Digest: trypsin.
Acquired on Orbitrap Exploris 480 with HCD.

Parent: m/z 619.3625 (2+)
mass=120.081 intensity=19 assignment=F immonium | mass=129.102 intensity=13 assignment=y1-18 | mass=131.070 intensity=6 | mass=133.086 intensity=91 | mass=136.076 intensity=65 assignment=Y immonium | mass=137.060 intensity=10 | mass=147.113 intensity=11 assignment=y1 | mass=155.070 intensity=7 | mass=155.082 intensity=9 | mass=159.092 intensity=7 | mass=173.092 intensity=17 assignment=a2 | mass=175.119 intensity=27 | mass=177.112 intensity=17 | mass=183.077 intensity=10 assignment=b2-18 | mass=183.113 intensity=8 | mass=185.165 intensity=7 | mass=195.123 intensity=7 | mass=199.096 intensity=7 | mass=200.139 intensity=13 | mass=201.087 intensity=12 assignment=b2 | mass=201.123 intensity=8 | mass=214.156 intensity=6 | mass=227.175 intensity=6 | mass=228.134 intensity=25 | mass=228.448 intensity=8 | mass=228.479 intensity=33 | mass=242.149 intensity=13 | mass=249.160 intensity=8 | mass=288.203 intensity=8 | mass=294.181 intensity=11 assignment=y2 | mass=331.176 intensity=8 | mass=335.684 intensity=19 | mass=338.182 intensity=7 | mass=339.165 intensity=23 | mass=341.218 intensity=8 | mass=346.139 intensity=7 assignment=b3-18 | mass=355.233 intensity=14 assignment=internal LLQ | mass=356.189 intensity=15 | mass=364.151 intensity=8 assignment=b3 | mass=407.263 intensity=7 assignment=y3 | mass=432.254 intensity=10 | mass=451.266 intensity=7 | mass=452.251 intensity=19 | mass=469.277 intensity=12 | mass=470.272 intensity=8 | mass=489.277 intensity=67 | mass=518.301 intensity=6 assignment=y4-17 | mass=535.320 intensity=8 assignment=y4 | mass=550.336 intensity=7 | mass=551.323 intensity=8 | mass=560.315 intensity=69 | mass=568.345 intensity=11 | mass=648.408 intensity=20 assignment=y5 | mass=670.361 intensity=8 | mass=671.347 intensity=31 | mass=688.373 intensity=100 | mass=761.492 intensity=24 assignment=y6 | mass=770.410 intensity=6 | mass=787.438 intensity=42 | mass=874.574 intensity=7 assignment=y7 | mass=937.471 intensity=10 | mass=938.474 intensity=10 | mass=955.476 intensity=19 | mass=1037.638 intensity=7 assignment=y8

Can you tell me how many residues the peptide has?
It contains 10 residues.

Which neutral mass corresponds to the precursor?
Computed: 1236.710 Da. Method: (m/z − 1.00728) × 2.

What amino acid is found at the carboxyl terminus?
That is lysine (K).

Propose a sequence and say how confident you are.
EAYLLLQLFK
How sure: 99%
Alternative assignments: nothing close